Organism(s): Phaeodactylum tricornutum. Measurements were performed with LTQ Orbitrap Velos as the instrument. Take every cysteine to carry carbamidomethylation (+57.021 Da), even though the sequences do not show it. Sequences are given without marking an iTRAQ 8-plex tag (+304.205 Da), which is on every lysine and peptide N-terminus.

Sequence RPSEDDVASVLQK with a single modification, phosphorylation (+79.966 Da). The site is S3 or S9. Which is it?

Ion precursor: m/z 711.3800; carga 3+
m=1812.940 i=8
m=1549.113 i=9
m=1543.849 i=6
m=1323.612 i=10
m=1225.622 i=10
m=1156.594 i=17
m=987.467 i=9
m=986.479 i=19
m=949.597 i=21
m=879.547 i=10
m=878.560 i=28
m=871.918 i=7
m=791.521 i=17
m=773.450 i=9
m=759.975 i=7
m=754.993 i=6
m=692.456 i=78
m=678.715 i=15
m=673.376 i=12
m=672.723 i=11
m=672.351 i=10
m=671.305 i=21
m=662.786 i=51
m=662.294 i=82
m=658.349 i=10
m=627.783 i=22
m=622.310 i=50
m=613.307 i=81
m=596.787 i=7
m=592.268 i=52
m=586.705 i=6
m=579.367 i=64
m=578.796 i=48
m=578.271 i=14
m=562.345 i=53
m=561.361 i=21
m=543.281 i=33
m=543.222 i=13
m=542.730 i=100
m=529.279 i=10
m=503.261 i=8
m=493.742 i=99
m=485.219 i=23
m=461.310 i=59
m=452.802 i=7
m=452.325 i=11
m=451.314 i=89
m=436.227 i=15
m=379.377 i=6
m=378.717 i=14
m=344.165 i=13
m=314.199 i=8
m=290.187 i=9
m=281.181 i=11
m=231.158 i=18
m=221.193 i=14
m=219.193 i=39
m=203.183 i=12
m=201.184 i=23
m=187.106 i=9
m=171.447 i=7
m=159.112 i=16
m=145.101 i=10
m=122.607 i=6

site: S3 | peptide: RPS(ph)EDDVASVLQK. S3, not S9, is consistent with b6 2+ at 542.730, b7 2+ at 592.268 and y5 at 878.560.

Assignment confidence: near certain
Peak assignments: 451.314 = y1, 579.367 = y2, 290.187 = y2 2+, 692.456 = y3, 791.521 = y4, 878.560 = y5, 949.597 = y6, 461.310 = b1, 231.158 = b1 2+, 485.219 = b5 2+, 542.730 = b6 2+, 592.268 = b7 2+, 627.783 = b8 2+, 671.305 = b9 2+, 561.361 = y2-H2O, 562.345 = y2-NH3, 314.199 = b3-H3PO4 2+, 378.717 = b4-H3PO4 2+, 436.227 = b5-H3PO4 2+, 986.479 = b6-H3PO4, 493.742 = b6-H3PO4 2+, 543.281 = b7-H3PO4 2+, 1156.594 = b8-H3PO4, 578.796 = b8-H3PO4 2+, 622.310 = b9-H3PO4 2+, 662.294 = b9-H2O 2+, 662.786 = b9-NH3 2+, 678.715 = precursor-H3PO4 3+, 159.112 = int(SV-CO), 187.106 = int(SV), 452.325 = y1 isotope, 987.467 = b6-H3PO4 isotope